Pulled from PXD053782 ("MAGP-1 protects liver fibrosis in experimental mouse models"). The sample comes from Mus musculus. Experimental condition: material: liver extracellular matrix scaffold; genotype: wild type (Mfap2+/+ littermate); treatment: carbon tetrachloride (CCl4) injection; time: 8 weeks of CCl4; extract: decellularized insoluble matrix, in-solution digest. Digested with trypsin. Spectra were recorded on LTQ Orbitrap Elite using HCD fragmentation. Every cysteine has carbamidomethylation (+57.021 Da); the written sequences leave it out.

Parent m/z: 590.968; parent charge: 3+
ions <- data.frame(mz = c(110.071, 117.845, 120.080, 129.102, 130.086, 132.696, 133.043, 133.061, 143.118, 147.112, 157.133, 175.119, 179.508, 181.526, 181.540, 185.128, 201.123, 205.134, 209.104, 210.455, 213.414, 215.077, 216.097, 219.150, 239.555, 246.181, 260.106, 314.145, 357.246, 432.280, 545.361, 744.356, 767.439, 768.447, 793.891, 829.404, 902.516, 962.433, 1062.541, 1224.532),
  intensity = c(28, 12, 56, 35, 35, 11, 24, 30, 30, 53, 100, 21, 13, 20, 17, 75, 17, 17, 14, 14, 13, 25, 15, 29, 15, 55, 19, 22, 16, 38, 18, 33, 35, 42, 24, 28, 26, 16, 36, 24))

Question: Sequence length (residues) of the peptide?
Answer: Length: 15 residues.

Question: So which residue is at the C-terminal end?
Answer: The residue is lysine (K).

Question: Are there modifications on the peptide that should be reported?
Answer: No.

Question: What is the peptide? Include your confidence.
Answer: LAVCQHCDLELSVVK [99%]

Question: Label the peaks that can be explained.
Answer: 110.071 -> immonium H; 129.102 -> y1-H2O; 130.086 -> y1-NH3; 133.043 -> immonium C(cam); 147.112 -> y1; 157.133 -> a2; 185.128 -> b2; 201.123 -> int LS; 246.181 -> y2; 260.106 -> int VC; 432.280 -> y4; 545.361 -> y5; 744.356 -> y12 2+; 793.891 -> y13 2+; 829.404 -> y14 2+; 902.516 -> y8; 1062.541 -> y9

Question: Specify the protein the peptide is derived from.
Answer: TRAF-type zinc finger domain-containing protein 1 (Trafd1, Q3UDK1), residues 87 to 101.

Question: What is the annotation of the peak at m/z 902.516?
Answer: The ion y8 gives the peak at m/z 902.516; it corresponds to the last 8 residues (DLELSVVK), charge 1+.

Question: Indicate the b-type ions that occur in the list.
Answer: b2.

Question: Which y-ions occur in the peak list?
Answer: y1, y2, y4, y5, y8, y9, y12, y13 and y14.